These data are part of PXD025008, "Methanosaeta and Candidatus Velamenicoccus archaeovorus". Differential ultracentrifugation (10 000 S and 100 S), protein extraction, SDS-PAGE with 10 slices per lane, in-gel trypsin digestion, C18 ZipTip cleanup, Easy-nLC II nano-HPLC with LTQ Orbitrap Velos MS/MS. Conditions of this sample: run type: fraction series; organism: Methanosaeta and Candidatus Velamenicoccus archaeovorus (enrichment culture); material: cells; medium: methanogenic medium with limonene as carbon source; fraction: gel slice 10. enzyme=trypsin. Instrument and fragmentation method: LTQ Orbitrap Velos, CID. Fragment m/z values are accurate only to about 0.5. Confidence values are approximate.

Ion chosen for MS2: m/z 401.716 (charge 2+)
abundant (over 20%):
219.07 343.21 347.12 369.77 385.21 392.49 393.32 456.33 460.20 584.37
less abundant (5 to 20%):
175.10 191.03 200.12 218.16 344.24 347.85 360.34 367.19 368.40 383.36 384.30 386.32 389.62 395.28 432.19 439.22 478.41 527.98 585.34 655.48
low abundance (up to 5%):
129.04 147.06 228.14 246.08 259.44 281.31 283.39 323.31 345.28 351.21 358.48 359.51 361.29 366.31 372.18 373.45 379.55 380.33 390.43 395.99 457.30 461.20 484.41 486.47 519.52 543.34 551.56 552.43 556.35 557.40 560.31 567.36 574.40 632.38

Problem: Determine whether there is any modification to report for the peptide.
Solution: Yes, record oxidation on M1.

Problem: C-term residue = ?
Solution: Arginine, symbol R.

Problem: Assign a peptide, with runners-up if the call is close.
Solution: M(ox)AQIPAR
Estimated probability: 0.99

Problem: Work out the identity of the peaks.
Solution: y1 = 175.10, a2 = 191.03, b2 = 219.07, y2-H2O = 228.14, y2 = 246.08, y3 = 343.21, b3 = 347.12, prec-H2O(2+) = 392.49, a4 = 432.19, y4-NH3 = 439.22, y4 = 456.33, y4 M+1 = 457.30, b4 = 460.20, b4 M+1 = 461.20, y5-NH3 = 567.36, y5 = 584.37, y5 M+1 = 585.34, y6 = 655.48

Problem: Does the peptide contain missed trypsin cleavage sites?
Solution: Missed sites: 0.